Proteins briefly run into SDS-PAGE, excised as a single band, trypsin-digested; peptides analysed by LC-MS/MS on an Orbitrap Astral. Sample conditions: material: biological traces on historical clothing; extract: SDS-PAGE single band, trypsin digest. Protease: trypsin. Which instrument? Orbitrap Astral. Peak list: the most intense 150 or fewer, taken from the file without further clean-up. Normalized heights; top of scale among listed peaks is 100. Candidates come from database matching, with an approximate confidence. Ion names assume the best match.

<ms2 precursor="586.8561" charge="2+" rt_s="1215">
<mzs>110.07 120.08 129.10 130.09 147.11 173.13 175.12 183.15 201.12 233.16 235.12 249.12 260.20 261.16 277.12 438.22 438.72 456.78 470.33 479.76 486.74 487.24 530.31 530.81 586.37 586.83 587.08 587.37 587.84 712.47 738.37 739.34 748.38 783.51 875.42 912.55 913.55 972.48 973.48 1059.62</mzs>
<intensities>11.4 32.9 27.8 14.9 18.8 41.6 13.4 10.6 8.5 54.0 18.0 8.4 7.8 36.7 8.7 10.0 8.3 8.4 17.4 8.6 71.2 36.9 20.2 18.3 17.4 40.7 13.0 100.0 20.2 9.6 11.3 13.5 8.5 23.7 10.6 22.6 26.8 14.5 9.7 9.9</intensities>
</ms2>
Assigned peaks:
| m/z | ion |
|---|---|
| 120.08 | imm. F |
| 129.10 | y1-H2O |
| 130.09 | y1-NH3 |
| 147.11 | y1 |
| 233.16 | a2 |
| 249.12 | internal-FE-CO |
| 260.20 | y2 |
| 261.16 | b2 |
| 277.12 | internal-FE |
| 456.78 | y8++ |
| 470.33 | y4 |
| 530.31 | y9++ |
| 530.81 | y9++ isotope |
| 712.47 | y6 |
| 783.51 | y7 |
| 912.55 | y8 |
| 1059.62 | y9 |
Plausible peptides:
  IFEANKPLLK, probability 99%
Modifications: none; Error: +1.0 ppm; Intensity explained: 39%; Bond coverage: 7 of 9; Residues the ladder does not order: N5-K6, P7-L8